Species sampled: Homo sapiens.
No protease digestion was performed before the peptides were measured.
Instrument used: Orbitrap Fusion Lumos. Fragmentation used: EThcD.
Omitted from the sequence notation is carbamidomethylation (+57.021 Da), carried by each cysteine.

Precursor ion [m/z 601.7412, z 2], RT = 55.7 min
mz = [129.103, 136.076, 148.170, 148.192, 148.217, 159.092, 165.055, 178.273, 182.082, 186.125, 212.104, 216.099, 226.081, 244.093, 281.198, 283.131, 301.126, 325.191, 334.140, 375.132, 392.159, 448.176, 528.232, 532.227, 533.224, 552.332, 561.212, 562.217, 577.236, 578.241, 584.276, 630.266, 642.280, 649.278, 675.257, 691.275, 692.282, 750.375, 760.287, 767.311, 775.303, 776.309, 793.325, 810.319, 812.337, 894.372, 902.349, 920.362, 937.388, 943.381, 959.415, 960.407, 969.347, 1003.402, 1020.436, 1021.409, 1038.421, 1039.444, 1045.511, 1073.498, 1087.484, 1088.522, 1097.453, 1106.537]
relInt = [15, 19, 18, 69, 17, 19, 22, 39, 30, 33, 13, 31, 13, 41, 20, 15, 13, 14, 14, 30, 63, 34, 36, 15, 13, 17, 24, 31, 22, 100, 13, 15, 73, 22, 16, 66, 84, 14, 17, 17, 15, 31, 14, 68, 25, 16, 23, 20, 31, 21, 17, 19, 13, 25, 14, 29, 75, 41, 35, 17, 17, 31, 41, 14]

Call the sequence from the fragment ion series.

The neutral mass calculated from the precursor m/z 601.7412 and charge 2+ is 1201.468 Da.

Stepping through the y ions from the C-terminus, beginning from water plus a proton (19.018):
y1 182.082: +163.064 = Y
y2 283.131: +101.049 = T
y? 528.232: +245.101 = a gap consistent with M + N
y? 642.280: +114.048 = N
Remaining mass between the last y ion and MH+: 560.20 = residues not identified by this step

We read the b series from the N-terminus, starting from a proton (1.007):
b2 244.093: +243.086 = a gap consistent with D + Q, or E + N, or G + W
b3 375.132: +131.039 = M
b4 561.212: +186.080 = W
b5 675.257: +114.045 = N
b6 776.309: +101.052 = T
b8 920.362: +144.053 = a gap consistent with G + S
b9 1021.409: +101.047 = T
From the end of the b ladder to the whole peptide (MH+, less water): 163.06 = Y

That gives [243.086]MWNT[144.053]TY; these steps do not settle the rest.

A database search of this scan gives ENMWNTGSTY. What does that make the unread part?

Gap 243.086 -> EN (243.086)
Gap 144.053 -> GS (144.053)
Whole peptide: calculated 1201.471 Da, measured 1201.468.

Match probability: 99%
Assignments: [(182.082, "y1"), (283.131, "y2"), (528.232, "y5"), (642.280, "y6"), (812.337, "z7"), (943.381, "z8"), (244.093, "b2"), (375.132, "b3"), (561.212, "b4"), (675.257, "b5"), (776.309, "b6"), (920.362, "b8"), (1021.409, "b9"), (392.159, "c3"), (578.241, "c4"), (692.282, "c5"), (793.325, "c6"), (937.388, "c8"), (1038.421, "c9"), (226.081, "b2-H2O"), (902.349, "b8-H2O"), (1003.402, "b9-H2O"), (577.236, "c4-H"), (691.275, "c5-H"), (216.099, "a2"), (136.076, "imm. Y"), (159.092, "imm. W")]